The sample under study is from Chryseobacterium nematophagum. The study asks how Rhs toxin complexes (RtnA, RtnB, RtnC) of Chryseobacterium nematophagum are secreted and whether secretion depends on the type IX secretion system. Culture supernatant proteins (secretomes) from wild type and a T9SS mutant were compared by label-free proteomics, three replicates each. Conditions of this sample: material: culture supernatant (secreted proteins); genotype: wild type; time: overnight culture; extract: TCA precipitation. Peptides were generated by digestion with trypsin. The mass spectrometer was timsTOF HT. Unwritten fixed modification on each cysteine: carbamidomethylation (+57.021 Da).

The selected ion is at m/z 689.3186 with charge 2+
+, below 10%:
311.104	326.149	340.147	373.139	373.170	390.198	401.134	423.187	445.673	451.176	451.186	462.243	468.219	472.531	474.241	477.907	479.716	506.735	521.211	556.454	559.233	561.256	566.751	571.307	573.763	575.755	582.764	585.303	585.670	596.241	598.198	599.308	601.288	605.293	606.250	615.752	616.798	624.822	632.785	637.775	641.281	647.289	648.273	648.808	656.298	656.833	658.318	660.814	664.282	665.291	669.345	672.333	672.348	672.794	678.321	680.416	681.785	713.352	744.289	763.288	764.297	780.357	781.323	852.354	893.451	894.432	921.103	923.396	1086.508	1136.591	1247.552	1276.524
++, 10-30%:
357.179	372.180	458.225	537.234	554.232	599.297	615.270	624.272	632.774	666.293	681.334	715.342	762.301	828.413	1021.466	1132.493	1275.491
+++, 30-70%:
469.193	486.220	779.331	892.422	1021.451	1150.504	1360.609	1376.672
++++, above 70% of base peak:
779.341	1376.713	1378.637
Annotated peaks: 390.198 -> y3+ +QDK, 537.234 -> y4+ +M(+15.99), 665.291 -> y5+ +Q, 779.331 -> y6+ +N, 892.422 -> y7+ +I, 1021.466 -> y8+ +E, 1150.504 -> y9+ +E, 575.755 -> y9++, 632.774 -> y10++ +N, 357.179 -> b3+ +LNE, 486.220 -> b4+ +E, 599.308 -> b5+ +I, 713.352 -> b6+ +N, 373.170 -> y3-NH3+, 647.289 -> y5-H2O+, 648.273 -> y5-NH3+, 715.342 -> y6-CH4SO+, 762.301 -> y6-NH3+, 1086.508 -> y9-CH4SO+, 1132.493 -> y9-H2O+, 566.751 -> y9-H2O++, 624.272 -> y10-NH3++, 340.147 -> b3-NH3+, 469.193 -> b4-NH3+, 458.225 -> a4+, 571.307 -> a5+, 373.139 -> int(NEE)
Ranking:
1. LNEEINQM(+15.99)QDK (99%)
Chemical formula: C55H92N16O23S
Mass error: -1.1 ppm
Bond coverage: 8 of 10
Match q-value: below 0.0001
Protein match: OmpH family outer membrane protein (D1631_04805, A0A3M7LE65)
Taxon: Chryseobacterium nematophagum
Precursor neutral mass: 1376.623 Da